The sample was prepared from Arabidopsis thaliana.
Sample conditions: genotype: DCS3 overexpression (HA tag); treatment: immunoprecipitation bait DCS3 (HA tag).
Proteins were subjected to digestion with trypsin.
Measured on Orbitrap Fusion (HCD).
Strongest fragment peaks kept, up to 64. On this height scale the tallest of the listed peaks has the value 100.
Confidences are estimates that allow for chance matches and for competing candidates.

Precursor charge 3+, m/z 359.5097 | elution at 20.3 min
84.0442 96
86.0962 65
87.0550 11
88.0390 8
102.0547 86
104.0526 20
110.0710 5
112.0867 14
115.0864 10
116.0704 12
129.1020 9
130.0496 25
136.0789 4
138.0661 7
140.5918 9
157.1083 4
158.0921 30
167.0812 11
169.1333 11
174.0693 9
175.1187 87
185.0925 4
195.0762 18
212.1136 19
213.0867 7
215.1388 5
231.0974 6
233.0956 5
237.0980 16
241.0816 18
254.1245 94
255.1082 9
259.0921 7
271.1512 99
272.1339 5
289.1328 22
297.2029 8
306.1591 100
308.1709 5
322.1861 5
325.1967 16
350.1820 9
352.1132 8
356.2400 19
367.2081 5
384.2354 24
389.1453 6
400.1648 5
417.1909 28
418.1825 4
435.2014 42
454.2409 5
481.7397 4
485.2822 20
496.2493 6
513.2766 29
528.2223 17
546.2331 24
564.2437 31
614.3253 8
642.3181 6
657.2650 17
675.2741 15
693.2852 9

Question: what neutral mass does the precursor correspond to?
First m/z − 1.00728, then × 3: 1075.507 Da.

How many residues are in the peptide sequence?
Residues: 8.

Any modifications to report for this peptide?
The answer is no.

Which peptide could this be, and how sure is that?
NRIEEEMR 99%

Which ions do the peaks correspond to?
{"imm E-H2O": 84.0442, "imm L/I": 86.0962, "a1": 87.0550, "imm E": 102.0547, "imm M": 104.0526, "imm R-NH3": 112.0867, "b2 2+": 136.0789, "y1-H2O": 157.1083, "y1-NH3": 158.0921, "y1": 175.1187, "int EE-CO": 231.0974, "int EE-H2O": 241.0816, "b2-NH3": 254.1245, "int EE": 259.0921, "b2": 271.1512, "y2-NH3": 289.1328, "y2": 306.1591, "a3": 356.2400, "b3-NH3": 367.2081, "b3": 384.2354, "y3-H2O": 417.1909, "y3": 435.2014, "y7 2+": 481.7397, "a4": 485.2822, "b4-NH3": 496.2493, "b4": 513.2766, "y4-H2O": 546.2331, "y4": 564.2437, "a5": 614.3253, "b5": 642.3181, "y5-H2O": 675.2741, "y5": 693.2852}

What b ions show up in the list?
b2, b3, b4 and b5.

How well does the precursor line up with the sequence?
The error is -0.7 ppm relative to the theoretical m/z of 359.5100.

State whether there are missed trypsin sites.
Yes, 1: after R2.